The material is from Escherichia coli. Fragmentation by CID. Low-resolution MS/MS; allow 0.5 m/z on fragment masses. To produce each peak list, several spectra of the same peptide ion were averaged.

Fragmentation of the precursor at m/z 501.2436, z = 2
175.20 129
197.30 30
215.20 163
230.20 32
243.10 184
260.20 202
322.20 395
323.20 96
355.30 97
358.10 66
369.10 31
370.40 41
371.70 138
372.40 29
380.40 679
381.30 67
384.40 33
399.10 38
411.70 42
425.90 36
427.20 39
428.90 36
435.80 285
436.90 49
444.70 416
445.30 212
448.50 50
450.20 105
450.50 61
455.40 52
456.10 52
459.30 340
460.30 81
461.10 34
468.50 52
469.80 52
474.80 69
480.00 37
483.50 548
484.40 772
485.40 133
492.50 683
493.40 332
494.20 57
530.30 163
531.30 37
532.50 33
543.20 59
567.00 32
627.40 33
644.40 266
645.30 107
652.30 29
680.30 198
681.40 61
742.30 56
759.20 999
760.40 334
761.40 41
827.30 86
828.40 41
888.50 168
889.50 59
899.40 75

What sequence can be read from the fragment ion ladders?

A precursor at m/z 501.2436 with charge 2+ means a neutral mass of 1000.473 Da.

Reading from the C-terminal end, the y series starts at water plus a proton (19.018):
y1 175.20: +156.18 = R
y2 322.20: +147.00 = F
y3 459.30: +137.10 = H
y4 530.30: +71.00 = A
y5 644.40: +114.10 = N
y6 759.20: +114.80 = D
y7 888.50: +129.30 = E
What is left from the last y ion to MH+: 112.98 = L/I

b series from the N-terminal end, starting value H+ (1.007):
b2 243.10: +242.09 = a gap consistent with E + L/I, or K/Q + N
b3 358.10: +115.00 = D
b5 543.20: +185.10 = a gap consistent with A + N, or G + K/Q
b6 680.30: +137.10 = H
b7 827.30: +147.00 = F
Delta mass, final b ion to full peptide (MH+ minus water): 156.17 = R

Match: IEDNAHFR, calculated mass 1000.473 Da. The mass differences alone cannot distinguish L from I.

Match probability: 99%
Ions assigned:
- 175.20: y1
- 215.20: a2
- 243.10: b2
- 322.20: y2
- 358.10: b3
- 380.40: y6²⁺
- 435.80: y7-H2O²⁺
- 444.70: y7²⁺
- 459.30: y3
- 460.30: y3+i
- 492.50: precursor-H2O²⁺
- 530.30: y4
- 531.30: y4+i
- 543.20: b5
- 627.40: y5-NH3
- 644.40: y5
- 645.30: y5+i
- 652.30: a6
- 680.30: b6
- 681.40: b6+i
- 742.30: y6-NH3
- 759.20: y6
- 827.30: b7
- 828.40: b7+i
- 888.50: y7
- 889.50: y7+i